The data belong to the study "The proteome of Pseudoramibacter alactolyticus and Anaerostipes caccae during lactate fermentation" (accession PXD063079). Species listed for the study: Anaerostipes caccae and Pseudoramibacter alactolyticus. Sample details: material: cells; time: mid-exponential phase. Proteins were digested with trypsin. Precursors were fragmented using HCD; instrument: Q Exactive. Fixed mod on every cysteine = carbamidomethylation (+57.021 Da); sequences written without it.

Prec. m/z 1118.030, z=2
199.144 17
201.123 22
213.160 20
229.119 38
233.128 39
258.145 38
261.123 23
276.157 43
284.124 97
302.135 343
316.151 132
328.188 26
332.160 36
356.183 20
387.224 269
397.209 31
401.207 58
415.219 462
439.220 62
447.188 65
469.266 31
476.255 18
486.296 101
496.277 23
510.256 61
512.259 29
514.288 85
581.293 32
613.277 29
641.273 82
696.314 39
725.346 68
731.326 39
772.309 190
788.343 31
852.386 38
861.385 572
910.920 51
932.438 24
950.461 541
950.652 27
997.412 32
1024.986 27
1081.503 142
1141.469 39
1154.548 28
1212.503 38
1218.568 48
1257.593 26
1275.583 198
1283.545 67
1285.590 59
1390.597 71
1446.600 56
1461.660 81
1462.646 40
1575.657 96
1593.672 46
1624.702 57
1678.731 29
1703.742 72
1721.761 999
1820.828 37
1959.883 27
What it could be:
1. VSDLVPYADGHMPQGSAAYEK, probability 0.99
Theoretical neutral mass: 2234.0314 Da
Source protein: Pyruvate:ferredoxin oxidoreductase (nifJ, B0MBA7)
Taxon: Anaerostipes caccae
Assigned peaks: 201.123 internal-DL-CO, 213.160 internal-LV, 229.119 internal-DL, 233.128 internal-PY-CO, 258.145 y2-H2O, 261.123 internal-PY, 276.157 y2, 284.124 b3-H2O, 302.135 b3, 316.151 internal-SDL, 328.188 internal-DLV, 332.160 internal-PYA, 387.224 a4, 397.209 b4-H2O, 415.219 b4, 439.220 y3, 447.188 internal-PYAD, 486.296 a5, 496.277 b5-H2O, 510.256 y4, 514.288 b5, 581.293 y5, 641.273 internal-PYADGH, 725.346 y7, 731.326 y14++, 852.386 y16-H2O++, 861.385 y16++, 910.920 y17++, 950.461 y9, 1081.503 y10, 1154.548 b11, 1218.568 y11, 1257.593 a12, 1275.583 y12, 1285.590 b12, 1390.597 y13, 1624.702 y15, 1703.742 y16-H2O, 1721.761 y16, 1820.828 y17, 1959.883 b19